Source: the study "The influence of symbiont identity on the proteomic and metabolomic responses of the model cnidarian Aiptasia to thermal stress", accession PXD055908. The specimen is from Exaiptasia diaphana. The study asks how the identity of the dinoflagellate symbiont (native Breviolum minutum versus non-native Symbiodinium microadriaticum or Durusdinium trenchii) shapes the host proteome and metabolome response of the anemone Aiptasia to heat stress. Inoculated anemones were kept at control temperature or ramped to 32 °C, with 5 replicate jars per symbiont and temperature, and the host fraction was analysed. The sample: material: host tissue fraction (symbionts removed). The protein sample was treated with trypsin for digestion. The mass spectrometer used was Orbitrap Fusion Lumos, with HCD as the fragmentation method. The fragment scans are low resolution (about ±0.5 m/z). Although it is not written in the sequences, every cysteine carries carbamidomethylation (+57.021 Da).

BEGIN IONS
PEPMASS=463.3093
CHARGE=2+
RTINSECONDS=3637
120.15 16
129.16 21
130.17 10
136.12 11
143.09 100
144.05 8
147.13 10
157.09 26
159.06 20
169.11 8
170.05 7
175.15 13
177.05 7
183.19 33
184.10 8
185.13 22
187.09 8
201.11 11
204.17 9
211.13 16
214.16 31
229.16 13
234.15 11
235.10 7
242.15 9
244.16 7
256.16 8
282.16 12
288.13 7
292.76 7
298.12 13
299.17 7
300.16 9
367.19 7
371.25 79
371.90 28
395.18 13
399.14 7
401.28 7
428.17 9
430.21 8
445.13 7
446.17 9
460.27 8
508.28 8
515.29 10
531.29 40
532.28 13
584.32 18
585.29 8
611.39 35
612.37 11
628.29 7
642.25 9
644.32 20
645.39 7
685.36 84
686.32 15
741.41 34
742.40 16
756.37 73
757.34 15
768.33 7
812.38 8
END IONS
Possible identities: {"IAPIALLSK": "confident, 99%"}
Modified residues: none
Elemental formula: C44H80N10O11
Calculated mass: 924.6008 Da
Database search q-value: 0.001
Protein's organism: Exaiptasia diaphana
Residues whose order the peaks leave open: none
Peak identities:
147.13: y1
157.09: a2
185.13: b2
234.15: y2
282.16: b3
367.19: a4
371.25: y7++
395.18: b4
460.27: y4
531.29: y5
532.28: y5 13C
644.32: y6
645.39: y6 13C
741.41: y7
742.40: y7 13C
812.38: y8